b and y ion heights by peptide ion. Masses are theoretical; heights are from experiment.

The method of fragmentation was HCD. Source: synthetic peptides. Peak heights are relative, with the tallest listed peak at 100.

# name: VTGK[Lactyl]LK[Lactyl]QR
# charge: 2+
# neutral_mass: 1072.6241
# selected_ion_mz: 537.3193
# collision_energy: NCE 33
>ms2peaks
175.119 18 (y1), 201.123 23 (b2), 258.145 11 (b3), 303.178 15 (y2), 408.751 10 (y5 2+), 437.261 5 (y6 2+),
487.785 81 (y7 2+), 503.294 38 (y3), 616.378 68 (y4), 816.494 14 (y5), 873.515 100 (y6), 974.563 46 (y7)
//

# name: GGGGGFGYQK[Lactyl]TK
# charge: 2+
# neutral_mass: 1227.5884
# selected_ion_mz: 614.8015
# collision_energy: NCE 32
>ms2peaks
115.050 14 (b2), 147.113 21 (y1), 172.072 16 (b3), 229.093 18 (b4), 248.160 19 (y2), 286.115 20 (b5),
398.714 2 (y6 2+), 433.183 4 (b6), 448.277 27 (y3), 490.204 1 (b7), 500.759 1 (y8 2+), 529.269 1 (y9 2+),
541.749 1 (b11 2+), 557.780 1 (y10 2+), 576.335 22 (y4), 586.291 1 (y11 2+), 739.398 24 (y5), 781.326 2 (b9),
796.420 100 (y6), 943.488 19 (y7), 981.442 1 (b10), 1000.510 14 (y8), 1057.531 4 (y9), 1114.553 3 (y10)
//

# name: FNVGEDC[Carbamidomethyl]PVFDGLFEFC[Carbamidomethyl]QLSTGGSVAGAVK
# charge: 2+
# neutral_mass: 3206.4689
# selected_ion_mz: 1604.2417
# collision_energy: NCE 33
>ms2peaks
147.113 20 (y1), 246.181 19 (y2), 262.119 61 (b2), 317.218 16 (y3), 361.187 17 (b3), 374.240 64 (y4),
445.277 72 (y5), 544.345 24 (y6), 547.251 10 (b5), 631.377 18 (y7), 662.278 20 (b6), 688.399 26 (y8),
745.420 63 (y9), 822.309 10 (b7), 846.468 53 (y10), 933.500 100 (y11), 1018.430 11 (b9), 1046.584 40 (y12),
1174.643 17 (y13), 1334.673 36 (y14), 1481.742 23 (y15), 1610.784 12 (y16), 1757.853 13 (y17), 1927.958 11 (y19)
//

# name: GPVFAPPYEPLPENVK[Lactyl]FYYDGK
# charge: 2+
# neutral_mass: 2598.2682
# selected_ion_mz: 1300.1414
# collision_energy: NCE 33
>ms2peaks
147.113 29 (y1), 155.081 38 (b2), 204.134 27 (y2), 254.150 32 (b3), 319.161 34 (y3), 472.255 21 (b5),
482.225 36 (y4), 645.288 30 (y5), 716.343 14 (y11 2+), 792.356 37 (y6), 992.472 43 (y7), 1055.520 13 (b10),
1064.517 100 (y17 2+), 1431.679 46 (y11), 1641.816 56 (y13)
//

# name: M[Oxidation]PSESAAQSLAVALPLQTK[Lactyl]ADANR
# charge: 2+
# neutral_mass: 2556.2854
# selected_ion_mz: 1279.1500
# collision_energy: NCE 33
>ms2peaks
175.119 14 (y1), 245.095 9 (b2), 360.199 25 (y3), 461.170 5 (b4), 475.226 3 (y4), 546.263 4 (y5),
548.202 4 (b5), 619.239 4 (b6), 690.276 7 (b7), 746.379 4 (y6), 818.335 6 (b8), 847.427 8 (y7),
905.367 4 (b9), 975.485 6 (y8), 1089.488 6 (b11), 1185.622 100 (y10), 1298.706 24 (y11), 1369.743 46 (y12),
1468.812 22 (y13), 1539.849 29 (y14), 1652.933 8 (y15), 1739.965 17 (y16), 1868.024 4 (y17), 1939.061 4 (y18)
//

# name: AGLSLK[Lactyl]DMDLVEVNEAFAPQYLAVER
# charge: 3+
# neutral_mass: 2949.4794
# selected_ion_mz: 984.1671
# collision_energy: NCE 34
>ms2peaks
129.066 1 (b2), 175.119 12 (y1), 242.150 2 (b3), 304.162 4 (y2), 329.182 4 (b4), 403.230 5 (y3),
442.266 4 (b5), 474.267 11 (y4), 488.267 13 (y8 2+), 523.785 2 (y9 2+), 558.784 2 (b10 2+), 587.351 7 (y5),
608.318 3 (b11 2+), 642.382 6 (b6), 750.414 15 (y6), 757.409 6 (b7), 843.916 3 (b15 2+), 878.473 6 (y7),
888.450 3 (b8), 975.526 100 (y8), 1003.477 14 (b9), 1046.563 39 (y9), 1116.561 16 (b10), 1193.631 40 (y10),
1215.629 6 (b11), 1264.668 19 (y11), 1344.672 9 (b12), 1393.711 5 (y12), 1443.740 3 (b13), 1507.754 7 (y13),
1606.822 2 (y14)
//

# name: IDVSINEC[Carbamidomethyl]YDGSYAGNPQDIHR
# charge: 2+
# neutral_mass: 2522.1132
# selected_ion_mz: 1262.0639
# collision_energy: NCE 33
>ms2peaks
175.119 55 (y1), 229.118 24 (b2), 312.178 45 (y2), 328.187 14 (b3), 415.219 16 (b4), 425.262 49 (y3),
540.289 18 (y4), 765.400 100 (y6), 879.443 18 (y7), 936.465 46 (y8), 1007.502 49 (y9), 1170.565 22 (y10),
1257.597 19 (y11), 1314.619 84 (y12), 1429.646 42 (y13), 1592.709 29 (y14), 1752.740 19 (y15)
//